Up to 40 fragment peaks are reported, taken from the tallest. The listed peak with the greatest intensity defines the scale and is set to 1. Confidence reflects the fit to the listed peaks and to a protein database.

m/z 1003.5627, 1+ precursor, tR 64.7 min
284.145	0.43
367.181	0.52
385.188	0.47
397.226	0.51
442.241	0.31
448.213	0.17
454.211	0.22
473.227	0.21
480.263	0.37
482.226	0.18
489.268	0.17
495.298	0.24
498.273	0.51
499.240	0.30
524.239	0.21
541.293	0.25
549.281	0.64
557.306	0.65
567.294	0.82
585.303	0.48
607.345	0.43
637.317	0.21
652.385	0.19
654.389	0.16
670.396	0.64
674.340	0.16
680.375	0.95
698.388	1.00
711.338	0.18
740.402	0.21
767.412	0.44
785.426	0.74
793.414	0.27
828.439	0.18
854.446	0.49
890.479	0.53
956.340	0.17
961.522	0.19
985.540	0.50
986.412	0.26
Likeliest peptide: LPWTSISSL, very high, 99%
Mods: none
Elemental formula: C47H74N10O14
Mass error: +16.8 ppm
Cleavages seen: 7 of 8
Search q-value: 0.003
Protein: Aprataxin (APTX, Q7Z2E3)
Location: 219-227
Protein's organism: Homo sapiens
Neutral mass: 1002.555 Da
Fragment ions: 698.39: b6, 680.38: b6-H2O, 567.29: b5-H2O, 785.43: b7, 557.31: a5, 670.40: a6, 890.48: y8, 367.18: int. PWT-H2O, 498.27: b4, 397.23: b3, 985.54: precursor-H2O, 854.45: b8-H2O, 585.30: b5, 385.19: int. PWT, 767.41: b7-H2O, 607.35: y6, 284.15: int. PW, 480.26: b4-H2O, 793.41: y7

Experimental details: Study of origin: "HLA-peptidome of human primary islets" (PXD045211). The sample was sourced from Homo sapiens. The sample: material: pancreatic islets; clinical group: non-diabetic donor; treatment: none (untreated); extract: HLA class I-bound peptides (W6/32 immunoprecipitation). These are peptides measured without any protease digest. Instrument: timsTOF SCP.